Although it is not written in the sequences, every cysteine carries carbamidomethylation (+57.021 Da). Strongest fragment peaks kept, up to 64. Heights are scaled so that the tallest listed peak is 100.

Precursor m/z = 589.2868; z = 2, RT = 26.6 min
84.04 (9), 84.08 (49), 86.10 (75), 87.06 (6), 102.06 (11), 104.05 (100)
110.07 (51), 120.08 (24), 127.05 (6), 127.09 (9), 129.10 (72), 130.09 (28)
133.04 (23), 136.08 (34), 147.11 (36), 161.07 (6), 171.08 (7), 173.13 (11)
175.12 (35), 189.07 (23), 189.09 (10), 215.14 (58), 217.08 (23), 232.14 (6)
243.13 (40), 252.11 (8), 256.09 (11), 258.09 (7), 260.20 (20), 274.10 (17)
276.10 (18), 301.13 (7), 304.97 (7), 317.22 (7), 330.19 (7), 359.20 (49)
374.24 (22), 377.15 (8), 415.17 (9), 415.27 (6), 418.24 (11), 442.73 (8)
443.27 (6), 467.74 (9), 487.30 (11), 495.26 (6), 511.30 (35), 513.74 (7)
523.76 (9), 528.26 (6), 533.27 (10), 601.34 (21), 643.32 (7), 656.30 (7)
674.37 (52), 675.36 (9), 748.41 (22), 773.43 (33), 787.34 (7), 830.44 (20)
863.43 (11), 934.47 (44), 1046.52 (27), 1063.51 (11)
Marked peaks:
147.11 → y1 +K
260.20 → y2 +L
374.24 → y3 +N
511.30 → y4 +H
674.37 → y5 +Y
773.43 → y6 +V
495.26 → y8++ +SE
1046.52 → y9 +G
523.76 → y9++
189.07 → b2 +MG
276.10 → b3 +S
129.10 → y1-H2O
130.09 → y1-NH3
442.73 → y7-H2O++
258.09 → b3-H2O
161.07 → a2
189.09 → internal SE-CO
217.08 → internal SE
252.11 → internal HN
256.09 → internal GSE-H2O
274.10 → internal GSE
301.13 → internal YH
415.17 → internal YHN
528.26 → internal YHNL
84.04 → imm E-H2O
84.08 → imm K-NH3
86.10 → imm L/I
87.06 → imm N
102.06 → imm E
104.05 → imm M
110.07 → imm H
136.08 → imm Y
Candidates, best first:
  MGSEVYHNLK | 99%
Modified residues: none
Molecular formula: C51H80N14O16S
Calculated monoisotopic mass: 1176.5597 Da
Share of listed intensity explained: 62%
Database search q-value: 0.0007
Species: Dreissena polymorpha

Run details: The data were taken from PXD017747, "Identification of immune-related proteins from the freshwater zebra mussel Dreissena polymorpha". Sample species: Dreissena polymorpha. Enzyme: trypsin. Mass spectrometer used: Q Exactive HF.